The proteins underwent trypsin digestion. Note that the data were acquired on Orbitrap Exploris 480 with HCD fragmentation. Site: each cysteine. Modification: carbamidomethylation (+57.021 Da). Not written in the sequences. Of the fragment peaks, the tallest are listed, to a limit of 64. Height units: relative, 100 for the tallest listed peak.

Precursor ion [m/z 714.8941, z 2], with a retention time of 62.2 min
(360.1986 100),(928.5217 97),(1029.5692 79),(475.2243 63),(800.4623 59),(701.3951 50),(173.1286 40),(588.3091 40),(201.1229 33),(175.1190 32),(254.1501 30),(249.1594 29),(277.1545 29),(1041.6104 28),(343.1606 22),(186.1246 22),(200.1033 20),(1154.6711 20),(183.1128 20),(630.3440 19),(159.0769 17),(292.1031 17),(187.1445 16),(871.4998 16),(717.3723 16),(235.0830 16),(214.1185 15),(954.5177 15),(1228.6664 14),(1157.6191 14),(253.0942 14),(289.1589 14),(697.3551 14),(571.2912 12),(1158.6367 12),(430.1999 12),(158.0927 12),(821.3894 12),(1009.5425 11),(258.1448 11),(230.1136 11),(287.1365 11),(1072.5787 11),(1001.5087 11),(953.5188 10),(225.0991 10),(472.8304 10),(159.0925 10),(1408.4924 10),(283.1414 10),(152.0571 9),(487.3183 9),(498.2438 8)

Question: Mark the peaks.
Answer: y1 (175.1190), y2 (289.1589), y3 (360.1986), y4 (475.2243), y5 (588.3091), y6 (701.3951), y7 (800.4623), y8 (871.4998), y9 (928.5217), y10 (1029.5692), y11 (1157.6191), y12 (1228.6664), b2 (201.1229), y1-NH3 (158.0927), b2-H2O (183.1128), b3-H2O (254.1501), a2 (173.1286), SA internal (159.0769), AQ internal (200.1033), QT internal (230.1136), SAQ internal (287.1365)

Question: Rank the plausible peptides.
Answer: LSAQTGAVLIN(+0.98)ANR, 98%

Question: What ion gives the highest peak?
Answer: What appears at m/z 360.1986 is y3, namely the last 3 residues (ANR), charge 1+.

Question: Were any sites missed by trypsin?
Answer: Count: 0.

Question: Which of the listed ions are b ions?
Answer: b2.